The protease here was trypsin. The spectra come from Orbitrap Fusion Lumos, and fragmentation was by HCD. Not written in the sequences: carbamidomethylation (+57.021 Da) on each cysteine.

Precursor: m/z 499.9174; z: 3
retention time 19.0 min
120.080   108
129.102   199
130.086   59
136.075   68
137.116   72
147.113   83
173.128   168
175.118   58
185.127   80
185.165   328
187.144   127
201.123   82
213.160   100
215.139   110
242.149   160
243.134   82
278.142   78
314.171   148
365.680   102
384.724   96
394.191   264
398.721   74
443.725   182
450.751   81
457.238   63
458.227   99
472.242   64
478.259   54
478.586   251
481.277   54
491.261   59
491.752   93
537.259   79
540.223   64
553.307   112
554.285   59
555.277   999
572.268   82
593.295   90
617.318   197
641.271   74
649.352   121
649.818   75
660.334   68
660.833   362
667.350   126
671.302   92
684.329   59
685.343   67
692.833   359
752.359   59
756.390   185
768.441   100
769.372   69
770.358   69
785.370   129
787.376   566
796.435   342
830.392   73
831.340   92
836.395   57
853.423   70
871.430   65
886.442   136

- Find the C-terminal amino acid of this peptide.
  Arginine (R)

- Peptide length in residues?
  13 amino acid residues.

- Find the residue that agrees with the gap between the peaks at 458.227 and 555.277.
  Delta = 97.050; match: proline (P) (residue mass 97.053).

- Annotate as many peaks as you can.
  185.127 y_1, 242.149 y_2, 458.227 y_4, 555.277 y_5, 278.142 y_5²⁺, 692.833 y_12²⁺, 201.123 b_2, 481.277 b_4, 796.435 b_7, 398.721 b_7²⁺, 472.242 b_8²⁺, 660.833 y_12-CH4SO²⁺, 173.128 a_2, 768.441 a_7, 478.586 prec-CH4SO³⁺, 120.080 Imm-F

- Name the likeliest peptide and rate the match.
  LSNR[Label:13C(6)15N(4)]PAFM[Oxidation]PSEGR[Label:13C(6)15N(4)] (confident)

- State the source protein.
  Alpha-actinin-1 (ACTN1, P12814), residues 347 to 359.

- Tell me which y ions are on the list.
  y1, y2, y4, y5 and y12.